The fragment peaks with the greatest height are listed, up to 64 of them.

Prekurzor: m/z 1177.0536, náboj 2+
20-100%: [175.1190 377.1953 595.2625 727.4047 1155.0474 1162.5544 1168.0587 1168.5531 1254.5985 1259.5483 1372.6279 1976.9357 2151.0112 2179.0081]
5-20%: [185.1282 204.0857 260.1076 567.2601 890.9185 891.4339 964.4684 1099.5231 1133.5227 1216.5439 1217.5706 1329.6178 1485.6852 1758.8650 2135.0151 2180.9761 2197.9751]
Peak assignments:
mz,ion
175.1190,y1 +R
377.1953,y3 +AM
1254.5985,y12
1758.8650,y16
185.1282,b2 +LA
595.2625,b5 +MQE[+21.9819]
1099.5231,b9
1976.9357,b18
2179.0081,b20 +AM
2151.0112,y19-H2O
567.2601,a5
1168.0587,precursor-H2O++
1168.5531,precursor-NH3++
260.1076,internal MQ
Suggested sequence: LAMQEFMILPTGASSFTEAMR and a sodium ion in place of a proton (+21.982 Da), position not fixed by the fragments (0.35)

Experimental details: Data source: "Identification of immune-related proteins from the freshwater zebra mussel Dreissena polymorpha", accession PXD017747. Sample species: Dreissena polymorpha. Proteolytic enzyme: trypsin. The measurements were made on Q Exactive HF.